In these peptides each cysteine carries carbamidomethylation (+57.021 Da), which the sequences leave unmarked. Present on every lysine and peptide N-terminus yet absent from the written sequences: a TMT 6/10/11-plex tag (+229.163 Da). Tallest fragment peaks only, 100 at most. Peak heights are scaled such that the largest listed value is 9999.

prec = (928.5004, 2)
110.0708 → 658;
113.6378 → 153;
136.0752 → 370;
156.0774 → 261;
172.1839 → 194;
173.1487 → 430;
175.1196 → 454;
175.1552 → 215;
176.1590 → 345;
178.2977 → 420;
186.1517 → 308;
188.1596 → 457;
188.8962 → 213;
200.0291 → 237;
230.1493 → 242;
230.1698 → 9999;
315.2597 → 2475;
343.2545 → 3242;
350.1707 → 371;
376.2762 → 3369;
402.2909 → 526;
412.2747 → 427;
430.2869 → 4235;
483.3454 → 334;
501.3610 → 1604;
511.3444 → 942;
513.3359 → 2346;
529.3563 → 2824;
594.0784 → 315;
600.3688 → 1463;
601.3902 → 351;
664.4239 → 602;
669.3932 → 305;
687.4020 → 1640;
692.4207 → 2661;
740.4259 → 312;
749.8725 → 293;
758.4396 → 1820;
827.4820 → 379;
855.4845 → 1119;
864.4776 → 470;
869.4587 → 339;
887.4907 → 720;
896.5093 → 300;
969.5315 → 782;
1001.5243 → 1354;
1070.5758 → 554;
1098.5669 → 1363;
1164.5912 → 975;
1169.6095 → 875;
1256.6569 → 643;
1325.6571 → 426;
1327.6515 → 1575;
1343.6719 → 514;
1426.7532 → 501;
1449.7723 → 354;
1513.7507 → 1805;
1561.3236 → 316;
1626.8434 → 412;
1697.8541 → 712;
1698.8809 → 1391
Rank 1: ISVYYNEASSHK (secure)
Modifications: only the fixed ones
Elemental formula: C78[13C]8H132N18[15N]2O25
Calculated mass: 1854.9882 Da
Backbone bonds with an ion: 11 of 11
Observed mass: 1854.986 Da
Residues the ladder does not order: none
Peak labels:
110.07 imm H
136.08 imm Y
230.17 tag ion
315.26 a1
343.25 b1
350.17 int SVY
376.28 y1
402.29 a2
412.27 b2-H2O
430.29 b2
501.36 a3
511.34 b3-H2O
513.34 y2
529.36 b3
600.37 y3
664.42 a4
669.39 y4-H2O
687.40 y4
692.42 b4
740.43 y5-H2O
758.44 y5
855.48 b5
887.49 y6
969.53 b6
1001.52 y7
1070.58 a7
1098.57 b7
1164.59 y8
1169.61 b8
1325.66 b10-H2O
1327.65 y9
1343.67 b10
1513.75 y11

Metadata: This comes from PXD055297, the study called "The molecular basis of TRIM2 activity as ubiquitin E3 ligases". Species in the dataset: Homo sapiens and Mus musculus. Sample conditions: method: TMT isobaric labelling, high pH reversed-phase fractionation, nanoLC-MS/MS DDA; fraction: fraction 3. Enzyme used for proteolysis: trypsin. Fragmentation type: HCD.